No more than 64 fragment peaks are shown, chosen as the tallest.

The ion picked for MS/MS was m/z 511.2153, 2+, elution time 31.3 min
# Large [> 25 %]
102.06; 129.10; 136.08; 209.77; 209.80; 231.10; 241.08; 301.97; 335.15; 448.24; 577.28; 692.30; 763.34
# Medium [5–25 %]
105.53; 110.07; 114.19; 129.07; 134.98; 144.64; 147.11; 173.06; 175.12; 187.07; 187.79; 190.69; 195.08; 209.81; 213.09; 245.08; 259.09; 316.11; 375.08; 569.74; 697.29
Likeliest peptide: EEADELC(+57.02)R
Chance of being right: 99%
Mods: carbamidomethylation on C7
Elemental formula: C39H64N12O18S
Theoretical neutral mass: 1020.4182 Da
Error: -2.1 ppm
Matched intensity: 54%
Order taken from the database: none
Ion assignments: 102.06 -> a1, 175.12 -> y1, 187.07 -> int(AD), 231.10 -> a2, 241.08 -> b2-H2O, 245.08 -> int(DE), 259.09 -> b2, 316.11 -> int(EAD), 335.15 -> y2, 448.24 -> y3, 577.28 -> y4, 692.30 -> y5, 763.34 -> y6

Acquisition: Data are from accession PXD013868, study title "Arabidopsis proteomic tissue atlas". Taxon: Arabidopsis thaliana. Proteins were digested with trypsin. Recorded with HCD fragmentation (instrument: Q Exactive HF).